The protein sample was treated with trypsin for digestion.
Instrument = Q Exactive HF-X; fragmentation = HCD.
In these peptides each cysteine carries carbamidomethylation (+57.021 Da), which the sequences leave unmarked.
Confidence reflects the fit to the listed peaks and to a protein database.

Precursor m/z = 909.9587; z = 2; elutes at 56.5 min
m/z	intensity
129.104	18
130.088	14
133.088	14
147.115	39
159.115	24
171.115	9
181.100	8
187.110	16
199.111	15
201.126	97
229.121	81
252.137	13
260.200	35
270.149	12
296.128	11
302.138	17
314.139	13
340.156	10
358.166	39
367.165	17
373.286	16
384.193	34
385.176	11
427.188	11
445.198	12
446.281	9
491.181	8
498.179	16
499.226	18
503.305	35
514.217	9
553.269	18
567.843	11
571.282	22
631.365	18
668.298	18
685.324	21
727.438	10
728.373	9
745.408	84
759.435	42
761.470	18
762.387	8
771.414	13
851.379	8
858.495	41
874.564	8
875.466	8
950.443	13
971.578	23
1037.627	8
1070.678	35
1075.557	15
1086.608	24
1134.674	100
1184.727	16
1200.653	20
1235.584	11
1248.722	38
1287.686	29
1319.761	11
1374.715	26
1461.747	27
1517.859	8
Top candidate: DLESSSNDLINQGWLK (confident, 99%)
Modifications: none
Theoretical neutral mass: 1817.8796 Da
Precursor error: +12.8 ppm
Share of listed intensity explained: 49%
Bonds covered: 14 of 15
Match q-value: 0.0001
Ions assigned: 147.12: y1; 260.20: y2; 446.28: y3; 503.31: y4; 631.37: y5; 745.41: y6; 858.50: y7; 971.58: y8; 1086.61: y9; 1200.65: y10; 1287.69: y11; 1374.72: y12; 1461.75: y13; 229.12: b2; 358.17: b3; 445.20: b4; 129.10: y1-H2O; 130.09: y1-NH3; 340.16: b3-H2O; 427.19: b4-H2O; 514.22: b5-H2O; 201.13: a2